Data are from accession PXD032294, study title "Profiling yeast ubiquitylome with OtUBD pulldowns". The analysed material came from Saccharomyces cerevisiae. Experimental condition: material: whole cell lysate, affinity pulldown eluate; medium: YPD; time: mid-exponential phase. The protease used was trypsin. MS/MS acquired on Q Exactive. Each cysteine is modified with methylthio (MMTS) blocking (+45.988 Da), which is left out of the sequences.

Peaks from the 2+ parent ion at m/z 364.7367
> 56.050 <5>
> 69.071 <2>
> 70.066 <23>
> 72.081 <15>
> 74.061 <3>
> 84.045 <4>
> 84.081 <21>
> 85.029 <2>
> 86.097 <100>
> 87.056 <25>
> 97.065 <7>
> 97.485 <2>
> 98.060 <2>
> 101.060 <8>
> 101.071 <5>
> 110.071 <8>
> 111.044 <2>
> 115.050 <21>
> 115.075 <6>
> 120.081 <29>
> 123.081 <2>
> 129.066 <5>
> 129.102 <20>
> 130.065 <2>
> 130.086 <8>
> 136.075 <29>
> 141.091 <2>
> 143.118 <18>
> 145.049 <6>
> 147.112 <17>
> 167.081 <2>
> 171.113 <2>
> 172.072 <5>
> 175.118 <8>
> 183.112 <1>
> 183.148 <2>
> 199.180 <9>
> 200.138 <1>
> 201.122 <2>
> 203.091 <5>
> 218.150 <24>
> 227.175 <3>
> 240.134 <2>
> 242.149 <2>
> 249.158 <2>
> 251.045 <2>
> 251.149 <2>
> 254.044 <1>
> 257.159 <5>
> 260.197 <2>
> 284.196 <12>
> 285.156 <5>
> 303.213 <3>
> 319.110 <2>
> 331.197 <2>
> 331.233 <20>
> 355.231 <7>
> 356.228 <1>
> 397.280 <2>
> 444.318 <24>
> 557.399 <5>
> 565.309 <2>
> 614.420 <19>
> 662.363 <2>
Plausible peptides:
#1 (+43.01)-AGIIIAK, 85%
#2 something unlisted, 15%
Matched intensity: 63%
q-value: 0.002
Protein: Small ribosomal subunit protein uS5 (RPS2, P25443)
Position in protein: 127-133
Taxon: Saccharomyces cerevisiae
Residues whose order the peaks leave open: none
Annotated peaks:
> 56.050 <5> = ?
> 69.071 <2> = ?
> 70.066 <23> = ?
> 72.081 <15> = ?
> 74.061 <3> = ?
> 84.045 <4> = ?
> 84.081 <21> = Imm-K-NH3
> 85.029 <2> = ?
> 86.097 <100> = Imm-L/I
> 87.056 <25> = a1
> 97.065 <7> = ?
> 97.485 <2> = ?
> 98.060 <2> = ?
> 101.060 <8> = ?
> 101.071 <5> = ?
> 110.071 <8> = ?
> 111.044 <2> = ?
> 115.050 <21> = b1
> 115.075 <6> = ?
> 120.081 <29> = ?
> 123.081 <2> = ?
> 129.066 <5> = ?
> 129.102 <20> = y1-H2O
> 130.065 <2> = ?
> 130.086 <8> = y1-NH3
> 136.075 <29> = ?
> 141.091 <2> = ?
> 143.118 <18> = internal-GI-CO
> 145.049 <6> = ?
> 147.112 <17> = y1
> 167.081 <2> = ?
> 171.113 <2> = internal-GI
> 172.072 <5> = b2
> 175.118 <8> = ?
> 183.112 <1> = ?
> 183.148 <2> = ?
> 199.180 <9> = internal-II-CO
> 200.138 <1> = y2-H2O
> 201.122 <2> = y2-NH3
> 203.091 <5> = ?
> 218.150 <24> = y2
> 227.175 <3> = internal-II
> 240.134 <2> = ?
> 242.149 <2> = ?
> 249.158 <2> = ?
> 251.045 <2> = ?
> 251.149 <2> = ?
> 254.044 <1> = ?
> 257.159 <5> = a3
> 260.197 <2> = ?
> 284.196 <12> = internal-GII
> 285.156 <5> = b3
> 303.213 <3> = ?
> 319.110 <2> = ?
> 331.197 <2> = ?
> 331.233 <20> = y3
> 355.231 <7> = ?
> 356.228 <1> = ?
> 397.280 <2> = internal-GIII
> 444.318 <24> = y4
> 557.399 <5> = y5
> 565.309 <2> = ?
> 614.420 <19> = y6
> 662.363 <2> = ?